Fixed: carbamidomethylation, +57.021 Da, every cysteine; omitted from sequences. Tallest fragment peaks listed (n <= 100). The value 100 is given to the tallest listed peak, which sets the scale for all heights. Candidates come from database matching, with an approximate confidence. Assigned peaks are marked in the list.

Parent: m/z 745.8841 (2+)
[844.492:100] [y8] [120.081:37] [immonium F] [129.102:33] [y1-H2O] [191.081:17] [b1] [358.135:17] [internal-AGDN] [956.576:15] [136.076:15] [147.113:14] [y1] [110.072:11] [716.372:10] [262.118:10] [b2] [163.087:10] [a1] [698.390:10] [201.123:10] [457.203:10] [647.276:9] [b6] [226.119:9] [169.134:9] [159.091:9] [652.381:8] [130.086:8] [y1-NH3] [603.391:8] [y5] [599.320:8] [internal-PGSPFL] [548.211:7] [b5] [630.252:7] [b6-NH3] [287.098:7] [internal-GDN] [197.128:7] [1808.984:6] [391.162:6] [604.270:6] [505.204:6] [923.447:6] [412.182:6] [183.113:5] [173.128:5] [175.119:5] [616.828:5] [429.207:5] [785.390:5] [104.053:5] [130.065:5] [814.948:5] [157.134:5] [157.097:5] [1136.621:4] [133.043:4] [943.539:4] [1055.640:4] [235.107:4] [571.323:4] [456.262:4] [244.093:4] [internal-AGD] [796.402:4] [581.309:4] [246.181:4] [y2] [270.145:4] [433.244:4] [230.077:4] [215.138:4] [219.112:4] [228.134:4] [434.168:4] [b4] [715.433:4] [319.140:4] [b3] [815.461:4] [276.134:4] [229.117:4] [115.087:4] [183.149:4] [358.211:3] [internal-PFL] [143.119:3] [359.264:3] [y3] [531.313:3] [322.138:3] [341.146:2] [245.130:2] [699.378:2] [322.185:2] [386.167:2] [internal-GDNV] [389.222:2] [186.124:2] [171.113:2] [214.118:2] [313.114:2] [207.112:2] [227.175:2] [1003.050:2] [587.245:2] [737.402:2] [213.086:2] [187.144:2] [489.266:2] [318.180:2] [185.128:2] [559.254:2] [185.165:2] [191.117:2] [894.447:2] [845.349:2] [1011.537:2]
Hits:
1) [Carbamyl]-FAGDNVPGSPFLVK [90%]
Mods: carbamylation on the N-terminus
Formula: C69H103N17O20
Precursor mass error: -1.9 ppm
Bonds covered: 10 of 13
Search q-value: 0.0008
Taxon: Nematostella vectensis
Measured neutral mass: 1489.754 Da

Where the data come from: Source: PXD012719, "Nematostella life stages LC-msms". The specimen is from Nematostella vectensis. Proteolysis was carried out with trypsin. The measurements were made on Q Exactive. Note that fragments of known charge are reported as if singly charged.